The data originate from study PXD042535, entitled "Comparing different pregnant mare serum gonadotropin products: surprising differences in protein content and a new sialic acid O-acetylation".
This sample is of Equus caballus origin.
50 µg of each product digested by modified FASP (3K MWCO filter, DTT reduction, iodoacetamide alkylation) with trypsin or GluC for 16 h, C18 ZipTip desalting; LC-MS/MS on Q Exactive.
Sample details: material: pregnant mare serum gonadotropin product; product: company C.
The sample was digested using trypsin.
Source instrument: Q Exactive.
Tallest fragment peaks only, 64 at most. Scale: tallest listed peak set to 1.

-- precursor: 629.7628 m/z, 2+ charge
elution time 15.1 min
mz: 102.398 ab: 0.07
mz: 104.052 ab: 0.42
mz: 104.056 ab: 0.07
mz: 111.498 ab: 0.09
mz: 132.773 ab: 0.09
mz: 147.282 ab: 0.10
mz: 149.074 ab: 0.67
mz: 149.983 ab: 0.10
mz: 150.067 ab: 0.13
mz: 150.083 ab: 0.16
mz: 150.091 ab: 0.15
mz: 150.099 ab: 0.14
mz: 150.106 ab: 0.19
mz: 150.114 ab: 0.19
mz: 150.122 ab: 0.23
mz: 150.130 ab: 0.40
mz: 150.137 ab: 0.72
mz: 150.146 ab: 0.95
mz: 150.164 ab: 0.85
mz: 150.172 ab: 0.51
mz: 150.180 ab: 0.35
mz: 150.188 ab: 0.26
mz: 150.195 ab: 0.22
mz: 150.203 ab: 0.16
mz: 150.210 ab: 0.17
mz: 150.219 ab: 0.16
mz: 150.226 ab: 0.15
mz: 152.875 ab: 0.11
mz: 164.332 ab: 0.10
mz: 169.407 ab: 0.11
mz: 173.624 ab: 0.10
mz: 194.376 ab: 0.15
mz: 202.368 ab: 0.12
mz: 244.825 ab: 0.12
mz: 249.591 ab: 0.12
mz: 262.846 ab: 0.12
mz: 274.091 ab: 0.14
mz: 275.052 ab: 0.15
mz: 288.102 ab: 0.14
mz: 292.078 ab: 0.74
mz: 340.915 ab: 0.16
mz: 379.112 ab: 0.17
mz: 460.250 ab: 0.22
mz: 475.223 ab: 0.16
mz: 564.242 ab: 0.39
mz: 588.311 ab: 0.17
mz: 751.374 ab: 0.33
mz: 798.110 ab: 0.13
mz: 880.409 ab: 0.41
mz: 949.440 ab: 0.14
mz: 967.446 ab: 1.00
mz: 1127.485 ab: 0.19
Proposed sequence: MC[+57.0215]SEYQNQAK
Certainty: secure, 99%
Other candidates: n/a
Calculated monoisotopic mass: 1257.5118 Da; Share of listed intensity explained: 32%; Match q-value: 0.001; Species: Equus caballus; Observed mass: 1257.511 Da; Residues the ladder does not order: N7-K10
Interpreted peaks:
mz: 102.398 ab: 0.07 id: ?
mz: 104.052 ab: 0.42 id: immonium M
mz: 104.056 ab: 0.07 id: ?
mz: 111.498 ab: 0.09 id: ?
mz: 132.773 ab: 0.09 id: ?
mz: 147.282 ab: 0.10 id: ?
mz: 149.074 ab: 0.67 id: ?
mz: 149.983 ab: 0.10 id: ?
mz: 150.067 ab: 0.13 id: ?
mz: 150.083 ab: 0.16 id: ?
mz: 150.091 ab: 0.15 id: ?
mz: 150.099 ab: 0.14 id: ?
mz: 150.106 ab: 0.19 id: ?
mz: 150.114 ab: 0.19 id: ?
mz: 150.122 ab: 0.23 id: ?
mz: 150.130 ab: 0.40 id: ?
mz: 150.137 ab: 0.72 id: ?
mz: 150.146 ab: 0.95 id: ?
mz: 150.164 ab: 0.85 id: ?
mz: 150.172 ab: 0.51 id: ?
mz: 150.180 ab: 0.35 id: ?
mz: 150.188 ab: 0.26 id: ?
mz: 150.195 ab: 0.22 id: ?
mz: 150.203 ab: 0.16 id: ?
mz: 150.210 ab: 0.17 id: ?
mz: 150.219 ab: 0.16 id: ?
mz: 150.226 ab: 0.15 id: ?
mz: 152.875 ab: 0.11 id: ?
mz: 164.332 ab: 0.10 id: ?
mz: 169.407 ab: 0.11 id: ?
mz: 173.624 ab: 0.10 id: ?
mz: 194.376 ab: 0.15 id: ?
mz: 202.368 ab: 0.12 id: ?
mz: 244.825 ab: 0.12 id: ?
mz: 249.591 ab: 0.12 id: ?
mz: 262.846 ab: 0.12 id: ?
mz: 274.091 ab: 0.14 id: ?
mz: 275.052 ab: 0.15 id: ?
mz: 288.102 ab: 0.14 id: ?
mz: 292.078 ab: 0.74 id: b2
mz: 340.915 ab: 0.16 id: ?
mz: 379.112 ab: 0.17 id: b3
mz: 460.250 ab: 0.22 id: y4
mz: 475.223 ab: 0.16 id: y8-H2O^2
mz: 564.242 ab: 0.39 id: y9^2
mz: 588.311 ab: 0.17 id: y5
mz: 751.374 ab: 0.33 id: y6
mz: 798.110 ab: 0.13 id: ?
mz: 880.409 ab: 0.41 id: y7
mz: 949.440 ab: 0.14 id: y8-H2O
mz: 967.446 ab: 1.00 id: y8
mz: 1127.485 ab: 0.19 id: y9